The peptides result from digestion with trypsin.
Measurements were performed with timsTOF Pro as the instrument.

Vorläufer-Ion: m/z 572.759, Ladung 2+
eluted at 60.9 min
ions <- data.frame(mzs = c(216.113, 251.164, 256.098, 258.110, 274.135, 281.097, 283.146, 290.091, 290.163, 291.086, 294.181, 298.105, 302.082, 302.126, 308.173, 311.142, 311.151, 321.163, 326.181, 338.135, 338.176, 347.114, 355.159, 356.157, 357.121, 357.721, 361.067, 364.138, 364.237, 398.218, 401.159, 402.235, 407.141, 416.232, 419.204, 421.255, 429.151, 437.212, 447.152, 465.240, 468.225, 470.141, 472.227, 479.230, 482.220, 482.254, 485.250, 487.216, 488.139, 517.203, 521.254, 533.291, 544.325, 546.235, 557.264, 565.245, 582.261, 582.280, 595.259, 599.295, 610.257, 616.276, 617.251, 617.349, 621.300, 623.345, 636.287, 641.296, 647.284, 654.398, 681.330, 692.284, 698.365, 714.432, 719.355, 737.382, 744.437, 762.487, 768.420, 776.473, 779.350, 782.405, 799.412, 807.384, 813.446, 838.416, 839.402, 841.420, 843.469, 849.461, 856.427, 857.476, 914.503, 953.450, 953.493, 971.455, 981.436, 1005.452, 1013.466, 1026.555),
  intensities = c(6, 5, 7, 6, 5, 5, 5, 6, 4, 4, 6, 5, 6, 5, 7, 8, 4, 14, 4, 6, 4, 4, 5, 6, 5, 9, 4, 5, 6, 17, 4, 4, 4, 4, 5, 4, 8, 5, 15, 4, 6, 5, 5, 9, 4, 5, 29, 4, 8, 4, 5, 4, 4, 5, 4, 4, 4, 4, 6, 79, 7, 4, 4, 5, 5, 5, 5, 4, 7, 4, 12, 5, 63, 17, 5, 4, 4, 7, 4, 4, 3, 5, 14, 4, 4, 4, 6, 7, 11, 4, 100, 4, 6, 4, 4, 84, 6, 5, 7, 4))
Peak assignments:
338.176  y2 +YR
485.250  y3 +F
599.295  y4 +N
698.365  y5 +V
799.412  y6 +T
856.427  y7 +G
971.455  y8 +D
447.152  b4
468.225  y3-NH3
582.261  y4-NH3
681.330  y5-NH3
838.416  y7-H2O
839.402  y7-NH3
953.450  y8-H2O
429.151  b4-H2O
Likeliest peptide: [Acetyl]-MDGTVNFYR [99%]
PTMs: acetylation on the N-terminus
Monoisotopic mass: 1143.5019 Da
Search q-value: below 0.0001